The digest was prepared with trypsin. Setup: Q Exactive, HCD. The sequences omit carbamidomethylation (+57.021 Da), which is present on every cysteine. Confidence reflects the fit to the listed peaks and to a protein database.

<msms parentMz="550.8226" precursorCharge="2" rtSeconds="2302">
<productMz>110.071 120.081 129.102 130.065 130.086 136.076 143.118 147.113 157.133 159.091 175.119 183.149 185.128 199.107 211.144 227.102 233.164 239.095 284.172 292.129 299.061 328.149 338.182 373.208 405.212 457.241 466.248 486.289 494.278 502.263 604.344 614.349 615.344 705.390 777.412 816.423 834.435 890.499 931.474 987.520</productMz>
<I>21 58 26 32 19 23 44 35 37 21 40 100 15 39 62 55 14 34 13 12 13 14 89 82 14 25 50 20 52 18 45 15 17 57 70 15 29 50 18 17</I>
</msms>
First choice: IPLYQLPEK
Conf.: 50%
Runners-up: LPLYQLPEK (prob. 50%)
Peak annotations for the first candidate: 147.11 (y(1)) | 373.21 (y(3)) | 486.29 (y(4)) | 614.35 (y(5)) | 777.41 (y(6)) | 890.50 (y(7)) | 494.28 (y(8)^2+) | 211.14 (b(2)) | 615.34 (b(5)) | 129.10 (y(1)-H2O) | 130.09 (y(1)-NH3) | 183.15 (a(2)) | 405.21 (int(LYQ)) | 502.26 (int(PLYQ)) | 136.08 (Imm-Y)